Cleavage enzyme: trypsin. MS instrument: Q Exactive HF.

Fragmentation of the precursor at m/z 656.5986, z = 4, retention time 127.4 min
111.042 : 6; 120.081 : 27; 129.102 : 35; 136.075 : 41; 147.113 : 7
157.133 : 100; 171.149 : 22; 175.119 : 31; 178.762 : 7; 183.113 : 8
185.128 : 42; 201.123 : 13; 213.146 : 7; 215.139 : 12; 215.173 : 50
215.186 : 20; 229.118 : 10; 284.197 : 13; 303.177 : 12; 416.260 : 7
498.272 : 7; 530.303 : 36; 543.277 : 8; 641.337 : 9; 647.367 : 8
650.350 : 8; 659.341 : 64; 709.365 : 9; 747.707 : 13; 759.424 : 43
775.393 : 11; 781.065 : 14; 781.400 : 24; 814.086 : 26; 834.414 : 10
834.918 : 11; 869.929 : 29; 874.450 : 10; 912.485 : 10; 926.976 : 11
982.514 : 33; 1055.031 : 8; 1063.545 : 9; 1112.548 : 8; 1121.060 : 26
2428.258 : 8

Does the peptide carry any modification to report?
Yes, specifically deamidation on N9.

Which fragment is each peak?
mz,ion
175.119,y1 +R
303.177,y2 +Q
416.260,y3 +I
530.303,y4 +N
659.341,y5 +E
759.424,y12^2
874.450,y14^2 +N[+0.9840]D
1063.545,y17^2 +YSK
709.365,y17^3
1121.060,y18^2 +D
747.707,y18^3
185.128,b2 +AI
284.197,b3 +V
834.414,b14^2
869.929,b15^2 +A
641.337,y5-H2O
1055.031,y17-NH3^2
1112.548,y18-NH3^2
157.133,a2
201.123,internal DL-CO
229.118,internal DL
136.075,immonium Y
834.918,b14^2 13C

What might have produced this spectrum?
  AIVVDYSKN[+0.9840]DLREYALIENIQR [95%]